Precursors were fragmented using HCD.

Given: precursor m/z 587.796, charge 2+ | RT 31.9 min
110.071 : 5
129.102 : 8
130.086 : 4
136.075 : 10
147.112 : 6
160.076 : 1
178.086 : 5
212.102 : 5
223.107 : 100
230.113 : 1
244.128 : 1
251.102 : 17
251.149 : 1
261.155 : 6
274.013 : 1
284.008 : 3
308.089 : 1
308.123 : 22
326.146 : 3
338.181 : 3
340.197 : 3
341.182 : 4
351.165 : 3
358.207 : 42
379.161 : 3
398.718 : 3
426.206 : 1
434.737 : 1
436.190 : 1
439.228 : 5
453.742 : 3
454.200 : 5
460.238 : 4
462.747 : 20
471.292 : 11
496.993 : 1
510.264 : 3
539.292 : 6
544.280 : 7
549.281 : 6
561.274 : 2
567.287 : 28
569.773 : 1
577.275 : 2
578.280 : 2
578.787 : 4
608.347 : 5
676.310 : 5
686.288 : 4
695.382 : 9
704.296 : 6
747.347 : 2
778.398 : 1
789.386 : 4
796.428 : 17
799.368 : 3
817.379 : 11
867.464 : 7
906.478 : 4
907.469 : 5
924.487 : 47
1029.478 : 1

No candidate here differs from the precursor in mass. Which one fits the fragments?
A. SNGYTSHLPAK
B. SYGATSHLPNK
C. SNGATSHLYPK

Answer: B
Number of matched b and y ions: 2 for A, 17 for B and 2 for C.

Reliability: 0.99
Peak labels:
- a2, 223.107
- y9, 924.487
- y3, 358.207
- b3, 308.123
- y9²⁺, 462.747
- b2, 251.102
- y7, 796.428
- b8, 817.379
- y4, 471.292
- immonium Y, 136.075
- y6, 695.382
- y1-H2O, 129.102
- y8, 867.464
- y10²⁺, 544.280
- y1, 147.112
- b7, 704.296
- y2, 261.155
- TSHL internal, 439.228
- PN internal, 212.102
- immonium H, 110.071
- y9-NH3, 907.469
- y5, 608.347
- y9-H2O, 906.478
- a8, 789.386
- y1-NH3, 130.086
- precursor-H2O²⁺, 578.787
- b7-H2O, 686.288
- y3-NH3, 341.182
- TSH internal, 326.146
- b8-H2O, 799.368
- y7²⁺, 398.718
- y9-H2O²⁺, 453.742
- a4, 351.165
- y3-H2O, 340.197
- b4, 379.161
- SHL internal, 338.181
- y2-NH3, 244.128
- HL internal, 251.149
- GAT internal, 230.113